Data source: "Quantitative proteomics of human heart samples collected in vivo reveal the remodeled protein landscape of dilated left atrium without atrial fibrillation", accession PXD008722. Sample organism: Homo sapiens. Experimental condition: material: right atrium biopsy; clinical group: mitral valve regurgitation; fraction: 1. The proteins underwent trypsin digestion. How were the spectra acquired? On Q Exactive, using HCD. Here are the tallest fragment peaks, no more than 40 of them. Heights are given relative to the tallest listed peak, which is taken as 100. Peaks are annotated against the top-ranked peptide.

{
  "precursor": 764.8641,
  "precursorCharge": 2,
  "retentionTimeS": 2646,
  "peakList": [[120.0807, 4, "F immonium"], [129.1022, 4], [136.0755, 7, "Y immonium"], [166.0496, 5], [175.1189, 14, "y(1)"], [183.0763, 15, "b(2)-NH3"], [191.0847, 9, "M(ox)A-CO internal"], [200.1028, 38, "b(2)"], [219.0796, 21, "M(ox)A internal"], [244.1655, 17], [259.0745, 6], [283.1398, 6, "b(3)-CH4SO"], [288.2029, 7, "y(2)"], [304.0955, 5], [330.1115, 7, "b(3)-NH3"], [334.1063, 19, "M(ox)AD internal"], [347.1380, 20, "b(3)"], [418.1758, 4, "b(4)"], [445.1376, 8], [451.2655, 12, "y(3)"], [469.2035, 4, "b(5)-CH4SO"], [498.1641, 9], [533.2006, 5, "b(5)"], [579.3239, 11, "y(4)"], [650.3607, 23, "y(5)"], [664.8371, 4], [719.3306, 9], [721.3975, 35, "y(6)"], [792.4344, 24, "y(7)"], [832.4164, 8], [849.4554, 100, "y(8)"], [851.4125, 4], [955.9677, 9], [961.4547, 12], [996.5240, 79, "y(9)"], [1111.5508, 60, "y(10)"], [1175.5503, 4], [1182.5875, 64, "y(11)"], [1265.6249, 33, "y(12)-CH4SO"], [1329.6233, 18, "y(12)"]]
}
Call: AQM(ox)ADFGAAAQYLR
Match probability: 0.99
Molecular formula: C66H101N19O21S | Precursor error: -0.2 ppm | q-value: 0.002 | Protein: Myosin-6 (MYH6, P13533) | Protein's organism: Homo sapiens | Neutral mass: 1527.714 Da | Termini: one end was not made by the enzyme